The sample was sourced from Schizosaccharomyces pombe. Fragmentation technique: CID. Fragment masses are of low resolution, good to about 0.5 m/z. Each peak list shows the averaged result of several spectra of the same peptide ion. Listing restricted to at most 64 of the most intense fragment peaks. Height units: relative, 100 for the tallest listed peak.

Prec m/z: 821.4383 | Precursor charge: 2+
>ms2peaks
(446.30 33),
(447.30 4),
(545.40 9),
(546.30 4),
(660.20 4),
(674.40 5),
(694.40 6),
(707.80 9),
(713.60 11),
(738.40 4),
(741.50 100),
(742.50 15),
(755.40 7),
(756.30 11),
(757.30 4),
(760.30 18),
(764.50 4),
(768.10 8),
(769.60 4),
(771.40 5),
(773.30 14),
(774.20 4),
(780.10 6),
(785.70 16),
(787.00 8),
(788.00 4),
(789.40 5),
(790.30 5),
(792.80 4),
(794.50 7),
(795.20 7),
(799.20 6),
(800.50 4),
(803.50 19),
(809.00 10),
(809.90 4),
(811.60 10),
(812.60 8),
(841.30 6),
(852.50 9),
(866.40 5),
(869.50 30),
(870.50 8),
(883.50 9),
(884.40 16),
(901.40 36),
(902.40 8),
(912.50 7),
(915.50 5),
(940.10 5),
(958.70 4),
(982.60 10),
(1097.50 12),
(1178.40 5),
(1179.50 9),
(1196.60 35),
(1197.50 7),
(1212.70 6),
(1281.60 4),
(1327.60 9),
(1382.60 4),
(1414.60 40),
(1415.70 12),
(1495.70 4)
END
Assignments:
| m/z | ion |
|---|---|
| 741.50 | y7 |
| 1414.60 | y13 |
| 901.40 | b8 |
| 1196.60 | b11 |
| 446.30 | y4 |
| 869.50 | y8 |
| 884.40 | b8-NH3 |
| 742.50 | y7 M+1 |
| 773.30 | b7 |
| 1415.70 | y13 M+1 |
| 1097.50 | b10 |
| 756.30 | b7-NH3 |
| 982.60 | y9 |
| 545.40 | y5 |
| 1179.50 | b11-NH3 |
| 1327.60 | y12 |
| 707.80 | y13²⁺ |
| 852.50 | y8-NH3 |
| 870.50 | y8 M+1 |
| 902.40 | b8 M+1 |
| 1197.50 | b11 M+1 |
| 1212.70 | y11 |
| 1382.60 | b13 |
| 660.20 | b6 |
| 757.30 | b7-NH3 M+1 |
| 447.30 | y4 M+1 |
| 774.20 | b7 M+1 |
| 1495.70 | b14 |
| 764.50 | y14²⁺ |
| 546.30 | y5 M+1 |
Match: NISDDDLQPVVSVLK
Estimated confidence: 0.99
Other candidates: none found
Protein's organism: Schizosaccharomyces pombe | Order not fixed by the main ion series: P9-V10, S12-V13